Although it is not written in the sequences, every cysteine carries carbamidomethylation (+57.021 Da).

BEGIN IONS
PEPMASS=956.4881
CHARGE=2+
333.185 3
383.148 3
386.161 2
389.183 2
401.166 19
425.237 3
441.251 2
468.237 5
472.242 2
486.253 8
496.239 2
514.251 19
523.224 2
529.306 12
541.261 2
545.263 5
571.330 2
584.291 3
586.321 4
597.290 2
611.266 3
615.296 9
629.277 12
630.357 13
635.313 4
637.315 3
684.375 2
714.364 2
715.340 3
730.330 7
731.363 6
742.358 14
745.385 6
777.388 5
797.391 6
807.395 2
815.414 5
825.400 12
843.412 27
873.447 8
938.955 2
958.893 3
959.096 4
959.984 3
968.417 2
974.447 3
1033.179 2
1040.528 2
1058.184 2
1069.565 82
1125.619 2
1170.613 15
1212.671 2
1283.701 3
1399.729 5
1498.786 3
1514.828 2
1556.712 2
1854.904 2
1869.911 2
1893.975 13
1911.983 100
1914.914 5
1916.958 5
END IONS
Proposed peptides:
  DLN[+0.9840]GIDLTPVQDTPVASR: 95%
Mods: deamidation on N3
Elemental formula: C81H134N22O31
Monoisotopic mass: 1910.9585 Da
Share of listed intensity explained: 52%
Bond coverage: 10 of 17
From protein: Axin interactor, dorsalization-associated protein (AIDA, Q96BJ3)
Location: 195-212
Species: Homo sapiens
Measured neutral mass: 1910.962 Da
Order not shown by the fragments: D1-G4, P9-V10, P14-V15, A16-R18
Explained peaks:
* 1069.57 = y10
* 843.41 = b8
* 514.25 = b5
* 401.17 = b4
* 1170.61 = y11
* 742.36 = b7
* 630.36 = y6
* 825.40 = b8-H2O
* 629.28 = b6
* 529.31 = y5
* 873.45 = y8
* 486.25 = a5
* 745.39 = y7
* 815.41 = a8
* 611.27 = b6-H2O
* 1283.70 = y12
* 333.19 = y3
* 541.26 = internal PVQDT
* 496.24 = b5-H2O
* 714.36 = a7

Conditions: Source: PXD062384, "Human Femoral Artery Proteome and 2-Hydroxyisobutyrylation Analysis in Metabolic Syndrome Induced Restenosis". The analysed material came from Homo sapiens. For digestion, trypsin was used. Acquisition instrument: timsTOF Pro. Fragment peaks have been charge-reduced to 1+ wherever their charge could be determined.